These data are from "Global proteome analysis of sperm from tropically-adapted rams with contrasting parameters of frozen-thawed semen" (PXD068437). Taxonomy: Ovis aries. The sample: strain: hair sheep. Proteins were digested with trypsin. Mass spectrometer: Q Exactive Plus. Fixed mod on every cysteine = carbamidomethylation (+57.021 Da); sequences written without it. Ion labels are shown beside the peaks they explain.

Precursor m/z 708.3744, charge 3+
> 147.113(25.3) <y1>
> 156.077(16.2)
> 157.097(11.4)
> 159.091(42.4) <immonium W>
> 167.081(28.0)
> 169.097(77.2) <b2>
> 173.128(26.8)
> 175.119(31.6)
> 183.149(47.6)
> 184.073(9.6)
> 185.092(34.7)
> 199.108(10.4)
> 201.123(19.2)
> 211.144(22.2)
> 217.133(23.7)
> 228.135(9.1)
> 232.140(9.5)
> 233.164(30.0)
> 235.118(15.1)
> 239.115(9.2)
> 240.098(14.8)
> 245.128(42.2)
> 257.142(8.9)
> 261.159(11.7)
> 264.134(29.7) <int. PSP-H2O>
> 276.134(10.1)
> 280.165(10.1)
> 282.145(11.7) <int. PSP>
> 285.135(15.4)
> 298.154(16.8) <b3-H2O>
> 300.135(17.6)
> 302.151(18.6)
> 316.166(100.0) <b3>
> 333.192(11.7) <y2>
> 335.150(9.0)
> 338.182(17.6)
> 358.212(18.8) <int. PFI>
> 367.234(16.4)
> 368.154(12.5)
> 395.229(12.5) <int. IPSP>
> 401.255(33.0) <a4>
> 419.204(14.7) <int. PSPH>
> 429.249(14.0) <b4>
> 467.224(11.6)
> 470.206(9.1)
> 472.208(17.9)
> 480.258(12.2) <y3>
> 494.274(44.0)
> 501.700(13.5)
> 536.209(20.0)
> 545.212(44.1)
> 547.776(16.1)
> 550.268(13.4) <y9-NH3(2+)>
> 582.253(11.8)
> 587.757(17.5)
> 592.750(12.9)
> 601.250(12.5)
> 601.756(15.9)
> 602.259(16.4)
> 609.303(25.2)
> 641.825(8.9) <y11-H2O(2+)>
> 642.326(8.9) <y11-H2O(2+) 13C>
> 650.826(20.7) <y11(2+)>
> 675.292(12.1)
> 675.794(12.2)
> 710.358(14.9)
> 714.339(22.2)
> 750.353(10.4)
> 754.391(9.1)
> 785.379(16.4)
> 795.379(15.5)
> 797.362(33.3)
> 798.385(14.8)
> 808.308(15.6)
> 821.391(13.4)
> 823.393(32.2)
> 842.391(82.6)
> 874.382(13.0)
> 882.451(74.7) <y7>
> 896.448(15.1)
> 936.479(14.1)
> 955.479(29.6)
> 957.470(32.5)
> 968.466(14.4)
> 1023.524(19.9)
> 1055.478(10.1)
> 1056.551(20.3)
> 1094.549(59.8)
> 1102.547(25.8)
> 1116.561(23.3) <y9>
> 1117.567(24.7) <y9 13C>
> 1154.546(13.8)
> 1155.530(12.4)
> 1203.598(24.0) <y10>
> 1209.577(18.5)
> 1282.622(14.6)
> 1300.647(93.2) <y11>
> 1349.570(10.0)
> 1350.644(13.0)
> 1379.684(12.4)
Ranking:
  APFIPSPIPSPHPAYAFWK (99%)
PTMs: none
Intensity explained: 32%
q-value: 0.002
Precursor neutral mass: 2122.101 Da
Order not fixed by the main ion series: A1-P2, P5-I8, P11-H12, P13-A16